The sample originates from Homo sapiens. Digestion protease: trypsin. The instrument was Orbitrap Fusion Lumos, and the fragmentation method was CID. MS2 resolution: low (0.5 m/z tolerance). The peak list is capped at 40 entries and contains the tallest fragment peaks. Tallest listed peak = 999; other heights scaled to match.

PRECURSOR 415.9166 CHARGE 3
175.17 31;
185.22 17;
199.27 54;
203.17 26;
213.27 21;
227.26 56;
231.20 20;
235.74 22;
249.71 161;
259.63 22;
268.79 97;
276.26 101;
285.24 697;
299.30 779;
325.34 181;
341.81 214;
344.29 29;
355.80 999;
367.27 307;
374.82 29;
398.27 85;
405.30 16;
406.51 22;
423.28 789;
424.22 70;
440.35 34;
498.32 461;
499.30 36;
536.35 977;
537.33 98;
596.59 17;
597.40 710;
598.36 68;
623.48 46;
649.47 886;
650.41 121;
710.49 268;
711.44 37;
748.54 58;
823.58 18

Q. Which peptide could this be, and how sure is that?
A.
#1 (tmt)-HMVILFTR | 0.99

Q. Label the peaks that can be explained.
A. 355.80 [b4++], 536.35 [y4 or b7++], 649.47 [y5], 423.28 [y3], 299.30 [b3++], 597.40 [b3], 498.32 [b2], 367.27 [b1], 710.49 [b4], 325.34 [y5++], 249.71 [b2++], 650.41 [y5 M+1], 276.26 [y2], 268.79 [y4++], 424.22 [y3 M+1], 598.36 [b3 M+1], 748.54 [y6], 711.44 [b4 M+1], 499.30 [b2 M+1], 440.35 [y7++], 175.17 [y1], 374.82 [y6++], 823.58 [b5]